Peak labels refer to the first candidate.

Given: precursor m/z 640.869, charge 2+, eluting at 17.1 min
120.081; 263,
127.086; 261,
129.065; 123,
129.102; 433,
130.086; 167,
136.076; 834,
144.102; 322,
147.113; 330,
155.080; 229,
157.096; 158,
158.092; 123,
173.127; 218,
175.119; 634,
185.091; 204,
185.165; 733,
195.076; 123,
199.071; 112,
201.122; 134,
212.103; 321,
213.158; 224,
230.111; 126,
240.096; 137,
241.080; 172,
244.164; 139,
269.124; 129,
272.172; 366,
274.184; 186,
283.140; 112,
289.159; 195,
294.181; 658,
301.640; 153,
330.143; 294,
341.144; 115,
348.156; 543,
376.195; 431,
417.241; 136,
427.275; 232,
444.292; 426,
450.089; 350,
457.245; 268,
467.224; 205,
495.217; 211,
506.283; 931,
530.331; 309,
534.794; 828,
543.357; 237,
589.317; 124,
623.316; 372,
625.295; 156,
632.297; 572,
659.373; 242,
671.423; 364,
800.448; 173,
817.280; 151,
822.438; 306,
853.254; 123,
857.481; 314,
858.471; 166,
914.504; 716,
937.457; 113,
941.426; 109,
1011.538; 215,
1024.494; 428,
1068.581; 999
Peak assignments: 175.12 y1; 274.18 y2; 444.29 y4; 543.36 y5; 671.42 y6; 800.45 y7; 857.48 y8; 914.50 y9; 506.28 y10(2+); 1068.58 y11; 534.79 y11(2+); 213.16 b2; 158.09 y1-17; 185.17 a2; 212.10 internal GPG; 269.12 internal GPGG; 341.14 internal PGGE
Best hit: LVGPGGEQVGIVR - 99%
Modifications: none | Elemental formula: C56H97N17O17 | Monoisotopic mass: 1279.7248 Da | Explained intensity: 38% | Backbone bonds with an ion: 10 of 12 | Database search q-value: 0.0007

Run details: Enzyme: trypsin. Setup: Q Exactive HF, HCD.